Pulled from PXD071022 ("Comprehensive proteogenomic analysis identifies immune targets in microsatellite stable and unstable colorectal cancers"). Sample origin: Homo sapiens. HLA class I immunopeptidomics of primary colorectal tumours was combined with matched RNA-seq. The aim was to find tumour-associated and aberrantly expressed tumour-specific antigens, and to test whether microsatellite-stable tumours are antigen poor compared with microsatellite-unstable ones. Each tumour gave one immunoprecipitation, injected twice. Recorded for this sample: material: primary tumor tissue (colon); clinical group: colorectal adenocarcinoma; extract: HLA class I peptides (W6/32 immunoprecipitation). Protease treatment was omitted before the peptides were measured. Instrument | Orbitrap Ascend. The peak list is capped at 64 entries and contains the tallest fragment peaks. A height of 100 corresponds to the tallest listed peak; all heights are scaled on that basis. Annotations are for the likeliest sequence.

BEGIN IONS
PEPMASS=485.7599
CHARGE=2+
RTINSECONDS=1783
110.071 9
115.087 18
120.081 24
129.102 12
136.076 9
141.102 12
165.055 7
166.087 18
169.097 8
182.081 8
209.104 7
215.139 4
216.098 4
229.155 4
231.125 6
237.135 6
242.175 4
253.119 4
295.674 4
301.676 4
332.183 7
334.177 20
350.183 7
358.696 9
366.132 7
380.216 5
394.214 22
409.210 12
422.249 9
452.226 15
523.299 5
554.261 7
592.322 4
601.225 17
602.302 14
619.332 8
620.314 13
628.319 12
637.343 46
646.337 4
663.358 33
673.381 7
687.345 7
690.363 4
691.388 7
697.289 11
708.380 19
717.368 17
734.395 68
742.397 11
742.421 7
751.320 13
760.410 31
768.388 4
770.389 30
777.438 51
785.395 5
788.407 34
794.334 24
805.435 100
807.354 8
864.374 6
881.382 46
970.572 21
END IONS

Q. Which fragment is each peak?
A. immonium H = 110.071, immonium F = 120.081, y1 = 166.087, b2-NH3 = 169.097, int. TN = 216.098, int. HV = 237.135, y3 = 334.177, b7-H2O++ = 358.696, b8-H2O++ = 394.214, b4 = 422.249, int. HVTN = 452.226, b5 = 523.299, b6-H2O = 619.332, b6-NH3 = 620.314, b6 = 637.343, b7-NH3 = 717.368, b7 = 734.395, a8 = 777.438, y7 = 785.395, b8-NH3 = 788.407, b8 = 805.435

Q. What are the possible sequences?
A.
  GKHVTNPAF: 0.99

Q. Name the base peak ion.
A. m/z 805.435 is assigned as b8, that is, the first 8 residues (GKHVTNPA), charge 1+.

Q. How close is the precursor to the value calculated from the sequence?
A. Theory gives m/z 485.7589; the error is then +2.1 ppm.

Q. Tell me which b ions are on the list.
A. b4, b5, b6, b7 and b8.